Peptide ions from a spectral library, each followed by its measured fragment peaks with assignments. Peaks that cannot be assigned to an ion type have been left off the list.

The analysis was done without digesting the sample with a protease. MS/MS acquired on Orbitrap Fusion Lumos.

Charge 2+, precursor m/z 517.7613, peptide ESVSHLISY
110.071 8 imm(H)
136.075 47 imm(Y)
173.128 7 internal-IS-CO
182.081 87 y1
189.086 7 a2
199.071 7 b2-H2O
201.123 9 internal-IS
225.097 7 internal-SH
251.102 11 y2-H2O
269.112 83 y2
338.181 12 internal-SHL
451.264 8 internal-SHLI
522.229 65 b5-H2O
540.239 17 b5
625.329 15 a6
635.313 100 b6-H2O
653.323 51 b6
719.371 7 y6
748.396 53 b7-H2O
766.407 26 b7
835.428 46 b8-H2O
853.435 16 b8
Probability: 99%

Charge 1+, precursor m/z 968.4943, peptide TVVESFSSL
429.233 25 b4
498.255 24 b5-H2O
516.270 41 b5
522.253 20 y5-H2O
540.266 38 y5
645.320 100 b6-H2O
663.331 44 b6
732.352 34 b7-H2O
750.364 45 b7
768.375 23 y7
819.385 57 b8-H2O
837.397 37 b8
Probability: 99%